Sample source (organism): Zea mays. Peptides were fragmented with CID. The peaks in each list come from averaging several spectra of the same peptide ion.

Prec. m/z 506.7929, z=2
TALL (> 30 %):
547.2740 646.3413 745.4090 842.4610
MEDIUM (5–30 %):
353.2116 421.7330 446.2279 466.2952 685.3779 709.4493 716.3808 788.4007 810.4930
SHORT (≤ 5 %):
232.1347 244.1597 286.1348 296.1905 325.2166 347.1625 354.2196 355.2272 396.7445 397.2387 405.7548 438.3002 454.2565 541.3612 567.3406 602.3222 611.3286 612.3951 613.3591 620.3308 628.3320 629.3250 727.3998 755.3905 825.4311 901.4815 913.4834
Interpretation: GIPVVTVDGR
Estimated confidence: 99%
PTMs: none
Calculated monoisotopic mass: 1011.5713 Da
Share of listed intensity explained: 79%
Bond coverage: 7 of 9
Peak assignments: 646.3413 [y(6)] | 547.2740 [y(5)] | 842.4610 [y(8)] | 745.4090 [y(7)] | 421.7330 [y(8)++] | 446.2279 [y(4)] | 466.2952 [b(5)] | 296.1905 [PVV internal] | 232.1347 [y(2)] | 611.3286 [PVVTVD internal] | 628.3320 [y(6)-H2O] | 397.2387 [PVVT internal] | 347.1625 [y(3)] | 567.3406 [b(6)] | 629.3250 [y(6)-H2O iso1] | 727.3998 [y(7)-H2O] | 825.4311 [y(8)-NH3] | 438.3002 [a(5)]